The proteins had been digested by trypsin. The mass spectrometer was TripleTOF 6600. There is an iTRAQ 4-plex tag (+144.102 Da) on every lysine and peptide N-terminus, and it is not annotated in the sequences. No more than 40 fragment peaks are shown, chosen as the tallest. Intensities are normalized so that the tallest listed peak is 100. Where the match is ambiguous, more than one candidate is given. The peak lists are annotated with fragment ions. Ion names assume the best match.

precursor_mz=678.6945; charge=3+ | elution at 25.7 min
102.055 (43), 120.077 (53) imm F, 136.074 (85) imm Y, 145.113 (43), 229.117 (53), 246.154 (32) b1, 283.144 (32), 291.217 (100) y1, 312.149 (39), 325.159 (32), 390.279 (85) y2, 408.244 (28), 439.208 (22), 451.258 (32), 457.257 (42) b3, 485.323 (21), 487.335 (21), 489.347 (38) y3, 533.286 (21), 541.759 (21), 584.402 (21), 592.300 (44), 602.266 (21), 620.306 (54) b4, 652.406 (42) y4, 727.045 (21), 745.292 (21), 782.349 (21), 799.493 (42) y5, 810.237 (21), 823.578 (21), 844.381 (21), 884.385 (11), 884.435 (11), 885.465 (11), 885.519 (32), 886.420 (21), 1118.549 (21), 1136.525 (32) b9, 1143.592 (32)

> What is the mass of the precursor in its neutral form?
2033.062 Da. Working: subtract the proton mass 1.00728 from the m/z, then multiply by 3.

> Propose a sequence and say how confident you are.
TPNYATDTQVFYVVK - firm, 99%

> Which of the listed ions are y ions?
y1, y2, y3, y4 and y5.